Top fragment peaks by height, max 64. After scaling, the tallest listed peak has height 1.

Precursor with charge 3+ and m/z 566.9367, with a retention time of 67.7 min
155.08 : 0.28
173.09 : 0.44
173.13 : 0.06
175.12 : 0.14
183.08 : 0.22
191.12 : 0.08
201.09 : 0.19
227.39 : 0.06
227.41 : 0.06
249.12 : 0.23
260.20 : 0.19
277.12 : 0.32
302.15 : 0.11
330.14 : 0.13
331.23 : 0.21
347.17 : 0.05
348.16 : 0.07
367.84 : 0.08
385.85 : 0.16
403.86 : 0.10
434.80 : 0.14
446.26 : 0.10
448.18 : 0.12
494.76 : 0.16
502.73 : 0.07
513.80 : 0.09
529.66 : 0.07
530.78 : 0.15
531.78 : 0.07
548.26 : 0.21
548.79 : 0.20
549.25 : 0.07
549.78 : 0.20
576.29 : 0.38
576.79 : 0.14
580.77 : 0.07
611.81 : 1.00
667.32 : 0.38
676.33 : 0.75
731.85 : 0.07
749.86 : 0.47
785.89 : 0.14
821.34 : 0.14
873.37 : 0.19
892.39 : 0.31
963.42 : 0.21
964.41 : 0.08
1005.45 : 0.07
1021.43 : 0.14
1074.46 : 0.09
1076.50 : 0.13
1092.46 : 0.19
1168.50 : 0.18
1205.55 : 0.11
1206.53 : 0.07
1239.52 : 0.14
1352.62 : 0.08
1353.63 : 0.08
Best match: EAFEAYREQEDALK [high, 99%]
PTMs: none
Elemental formula: C74H111N19O27
Intensity explained: 50%
Cleavages seen: 8 of 13
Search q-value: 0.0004
Order not fixed by the main ion series: E1-A2, R7-E10, L13-K14
Peaks accounted for:
611.81	y10++
676.33	y11++
749.86	y12++
173.09	a2
667.32	y11-H2O++
576.29	y9++
277.12	int. FE
249.12	int. FE-CO
183.08	b2-H2O
331.23	y3
260.20	y2
201.09	b2
494.76	y8++
330.14	b3-H2O
446.26	y4
348.16	b3

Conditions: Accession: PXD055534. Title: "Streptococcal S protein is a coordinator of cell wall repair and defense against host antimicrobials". Sample origin: Streptococcus pneumoniae D39. Experimental condition: strain: D39; material: cell lysate; medium: C+Y medium; time: exponential phase (OD600 0.2); extract: GFP-Trap pull-down. Proteins were subjected to digestion with trypsin. Spectra from Orbitrap Exploris 480.